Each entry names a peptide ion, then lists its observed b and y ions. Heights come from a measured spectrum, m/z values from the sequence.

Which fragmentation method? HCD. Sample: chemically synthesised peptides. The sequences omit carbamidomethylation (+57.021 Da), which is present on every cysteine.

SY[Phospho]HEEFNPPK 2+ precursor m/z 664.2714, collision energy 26
[147.113,17] "y1"
[244.166,42] "y2"
[331.069,61] "b2"
[341.218,100] "y3"
[455.261,6] "y4"
[468.128,22] "b3"
[499.241,81] "y8 2+"
[597.170,7] "b4"
[602.330,7] "y5"
[620.755,6] "y9 2+"
[726.213,20] "b5"
[731.372,9] "y6"
[860.415,19] "y7"
[873.281,15] "b6"
[987.324,80] "b7"
[1084.377,7] "b8"

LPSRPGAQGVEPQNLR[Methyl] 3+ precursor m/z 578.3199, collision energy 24
[189.135,5] "y1"
[211.144,5] "b2"
[302.219,11] "y2"
[321.190,52] "y5 2+"
[385.711,6] "y6 2+"
[404.227,12] "b8 2+"
[416.262,4] "y3"
[432.738,21] "b9 2+"
[454.277,5] "b4"
[463.756,1] "y8 2+"
[482.272,39] "b10 2+"
[544.320,4] "y4"
[546.793,77] "b11 2+"
[591.815,1] "y11 2+"
[595.320,1] "b12 2+"
[640.341,6] "y12 2+"
[641.373,100] "y5"
[679.389,5] "b7"
[761.908,36] "y14 2+"
[770.416,40] "y6"
[807.447,8] "b8"
[810.434,68] "y15 2+"
[864.469,12] "b9"
[869.484,3] "y7"
[926.505,10] "y8"
[963.537,11] "b10"
[1092.580,17] "b11"

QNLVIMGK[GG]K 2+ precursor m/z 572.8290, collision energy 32
[147.113,23] "y1"
[243.109,23] "b2"
[356.193,24] "b3"
[389.251,16] "y2"
[446.272,38] "y3"
[455.261,7] "b4"
[577.313,63] "y4"
[690.397,100] "y5"
[789.465,51] "y6"
[902.549,29] "y7"
[1016.592,7] "y8"

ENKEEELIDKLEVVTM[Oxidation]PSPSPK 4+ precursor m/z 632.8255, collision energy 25
[244.166,3] "y2"
[306.671,14] "y6 2+"
[380.189,4] "y7 2+"
[428.250,8] "y4"
[430.713,14] "y8 2+"
[515.282,3] "y5"
[590.644,4] "b15 3+"
[612.335,100] "y6"
[639.656,3] "b16 3+"
[671.348,3] "b11 2+"
[735.870,8] "b12 2+"
[759.371,10] "y7"
[762.379,3] "b20 3+"
[785.404,31] "b13 2+"
[828.948,3] "y15 2+"
[834.938,18] "b14 2+"
[860.418,13] "y8"
[872.400,6] "b7"
[885.462,7] "b15 2+"
[958.980,4] "b16 2+"
[959.487,4] "y9"
[985.484,4] "b8"

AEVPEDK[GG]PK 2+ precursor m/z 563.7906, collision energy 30
[201.087,66] "b2"
[244.166,2] "y2"
[300.155,10] "b3"
[414.217,83] "y6 2+"
[463.751,16] "y7 2+"
[486.303,5] "y3"
[601.330,7] "y4"
[730.373,7] "y5"
[827.426,100] "y6"
[926.494,8] "y7"

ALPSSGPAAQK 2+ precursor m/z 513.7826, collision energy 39
[147.113,12] "y1"
[185.128,11] "b2"
[257.653,2] "y5 2+"
[275.171,15] "y2"
[346.208,18] "y3"
[417.246,4] "y4"
[421.722,26] "y9 2+"
[514.298,26] "y5"
[571.320,30] "y6"
[658.352,61] "y7"
[745.384,100] "y8"
[842.437,36] "y9"